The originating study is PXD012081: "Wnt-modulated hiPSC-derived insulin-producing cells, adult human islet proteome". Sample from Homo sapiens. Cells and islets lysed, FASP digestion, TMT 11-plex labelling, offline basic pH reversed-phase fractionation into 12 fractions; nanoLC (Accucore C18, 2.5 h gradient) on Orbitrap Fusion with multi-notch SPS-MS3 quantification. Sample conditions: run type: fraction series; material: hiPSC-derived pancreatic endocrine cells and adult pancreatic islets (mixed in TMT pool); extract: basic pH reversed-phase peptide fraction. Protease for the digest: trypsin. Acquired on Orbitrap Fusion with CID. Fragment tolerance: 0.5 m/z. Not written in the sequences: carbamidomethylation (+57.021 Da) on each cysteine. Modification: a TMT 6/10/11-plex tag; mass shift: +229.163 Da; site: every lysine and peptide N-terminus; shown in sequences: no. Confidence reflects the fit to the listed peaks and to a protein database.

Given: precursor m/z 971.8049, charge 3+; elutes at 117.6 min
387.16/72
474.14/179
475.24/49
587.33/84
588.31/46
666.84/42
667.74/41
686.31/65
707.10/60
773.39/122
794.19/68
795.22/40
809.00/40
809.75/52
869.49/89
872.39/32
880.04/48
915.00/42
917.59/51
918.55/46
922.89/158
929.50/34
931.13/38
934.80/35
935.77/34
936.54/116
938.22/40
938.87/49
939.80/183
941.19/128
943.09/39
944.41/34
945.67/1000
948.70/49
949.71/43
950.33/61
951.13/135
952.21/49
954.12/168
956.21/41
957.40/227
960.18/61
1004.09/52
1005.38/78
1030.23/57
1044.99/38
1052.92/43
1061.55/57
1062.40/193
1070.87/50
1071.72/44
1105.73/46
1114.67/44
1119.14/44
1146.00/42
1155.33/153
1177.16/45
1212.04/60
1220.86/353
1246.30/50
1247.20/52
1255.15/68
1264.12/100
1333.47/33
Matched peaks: 387.16 is y3 | 474.14 is y4 | 587.33 is y5 | 686.31 is y6 | 773.39 is y7 | 1220.86 is b21++ | 1264.12 is b22++ | 1062.40 is b18-H2O++ or b18-NH3++ | 475.24 is y4 iso1
Peptide: M(+15.99)TTQSPLNQSSMNAM(+15.99)GSLSVLSPDR (confidence 0.65); alternatively M(+15.99)TTQSPLNQSSM(+15.99)NAMGSLSVLSPDR (confidence 0.20)
Too few site-determining ions to place the modification firmly.